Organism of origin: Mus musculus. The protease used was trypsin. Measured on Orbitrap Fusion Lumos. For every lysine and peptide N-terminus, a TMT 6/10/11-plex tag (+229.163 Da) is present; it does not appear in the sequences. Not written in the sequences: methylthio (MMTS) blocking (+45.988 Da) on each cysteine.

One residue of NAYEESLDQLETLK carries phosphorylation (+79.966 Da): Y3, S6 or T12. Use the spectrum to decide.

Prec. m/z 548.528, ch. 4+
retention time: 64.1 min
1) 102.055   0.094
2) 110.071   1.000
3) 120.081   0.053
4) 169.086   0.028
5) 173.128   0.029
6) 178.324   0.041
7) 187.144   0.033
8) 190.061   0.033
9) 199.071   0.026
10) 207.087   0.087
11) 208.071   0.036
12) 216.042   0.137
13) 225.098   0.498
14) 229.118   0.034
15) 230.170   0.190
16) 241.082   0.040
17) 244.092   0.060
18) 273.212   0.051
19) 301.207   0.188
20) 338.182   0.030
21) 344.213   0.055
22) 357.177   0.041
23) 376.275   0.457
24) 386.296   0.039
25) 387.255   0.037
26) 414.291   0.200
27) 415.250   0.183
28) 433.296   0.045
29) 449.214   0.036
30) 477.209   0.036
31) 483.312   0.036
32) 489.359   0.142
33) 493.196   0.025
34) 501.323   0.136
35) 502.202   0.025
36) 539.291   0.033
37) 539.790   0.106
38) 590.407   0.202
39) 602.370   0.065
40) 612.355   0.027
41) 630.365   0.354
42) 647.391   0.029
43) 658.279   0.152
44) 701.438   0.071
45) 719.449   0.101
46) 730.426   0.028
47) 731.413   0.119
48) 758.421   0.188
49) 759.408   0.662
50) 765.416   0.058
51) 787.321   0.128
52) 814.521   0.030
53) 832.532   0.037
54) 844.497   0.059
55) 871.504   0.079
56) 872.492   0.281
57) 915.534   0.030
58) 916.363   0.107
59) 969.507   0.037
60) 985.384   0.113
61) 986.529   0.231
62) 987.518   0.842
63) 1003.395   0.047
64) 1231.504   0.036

Answer: Y3 (NAY(+79.97)EESLDQLETLK). Y3, not S6, is consistent with b3 at 658.279, b4 at 787.321 and b5 at 916.363. y3 at 590.407, b3 at 658.279 and b4 at 787.321: consistent with Y3, not with T12.

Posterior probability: 0.99
Fragment ions: 102.055 [imm. E] | 216.042 [imm. Y(ph)] | 230.170 [intact tag] | 344.213 [b1] | 357.177 [LDQ internal] | 376.275 [y1] | 387.255 [a2] | 415.250 [b2] | 489.359 [y2] | 590.407 [y3] | 658.279 [b3] | 701.438 [y4-H2O] | 719.449 [y4] | 787.321 [b4] | 814.521 [y5-H2O] | 832.532 [y5] | 916.363 [b5] | 985.384 [b6-H2O] | 1003.395 [b6] | 1231.504 [b8]